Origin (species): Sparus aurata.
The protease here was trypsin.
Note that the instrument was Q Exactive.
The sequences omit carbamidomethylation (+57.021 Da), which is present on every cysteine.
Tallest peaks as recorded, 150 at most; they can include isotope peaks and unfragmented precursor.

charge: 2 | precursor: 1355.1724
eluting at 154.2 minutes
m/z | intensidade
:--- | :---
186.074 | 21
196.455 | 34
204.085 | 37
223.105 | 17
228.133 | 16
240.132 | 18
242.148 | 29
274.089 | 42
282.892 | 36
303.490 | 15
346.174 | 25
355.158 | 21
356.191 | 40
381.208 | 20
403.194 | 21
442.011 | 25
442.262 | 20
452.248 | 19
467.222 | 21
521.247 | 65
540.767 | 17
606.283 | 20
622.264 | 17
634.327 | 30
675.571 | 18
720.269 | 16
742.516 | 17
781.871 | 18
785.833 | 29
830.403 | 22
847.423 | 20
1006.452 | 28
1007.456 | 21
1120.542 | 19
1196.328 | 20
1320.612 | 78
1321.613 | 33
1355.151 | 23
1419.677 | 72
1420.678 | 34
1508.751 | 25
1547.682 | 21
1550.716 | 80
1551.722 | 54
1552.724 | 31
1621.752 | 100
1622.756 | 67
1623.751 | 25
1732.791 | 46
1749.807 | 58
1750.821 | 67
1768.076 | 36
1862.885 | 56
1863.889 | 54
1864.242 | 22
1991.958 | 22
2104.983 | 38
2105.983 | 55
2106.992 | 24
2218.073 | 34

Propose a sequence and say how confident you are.
YSLQLNQLQAMVNSLENELSQMR
Match probability: 99%

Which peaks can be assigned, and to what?
223.105: a2; 228.133: internal LN; 242.148: internal LQ; 346.174: b3-H2O; 356.191: internal QLN; 442.262: internal SLQL; 521.247: y4; 634.327: y5; 830.403: b7-NH3; 847.423: b7; 1006.452: y8; 1007.456: y8 isotope; 1320.612: y11; 1321.613: y11 isotope; 1355.151: precursor++; 1419.677: y12; 1420.678: y12 isotope; 1550.716: y13; 1551.722: y13 isotope; 1552.724: y13 2nd isotope; 1621.752: y14; 1622.756: y14 isotope; 1623.751: y14 2nd isotope; 1732.791: y15-NH3; 1749.807: y15; 1750.821: y15 isotope; 1862.885: y16; 1863.889: y16 isotope; 2104.983: y18; 2105.983: y18 isotope; 2106.992: y18 2nd isotope; 2218.073: y19

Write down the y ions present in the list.
y4, y5, y8, y11, y12, y13, y14, y15, y16, y18 and y19.

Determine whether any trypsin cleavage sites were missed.
Count: 0.

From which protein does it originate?
Keratin 97 (LOC115578798, A0A671TRP5), residues 319 to 341.

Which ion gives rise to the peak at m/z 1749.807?
The annotation at m/z 1749.807 is y15, which stands for the last 15 residues (QAMVNSLENELSQMR), charge 1+.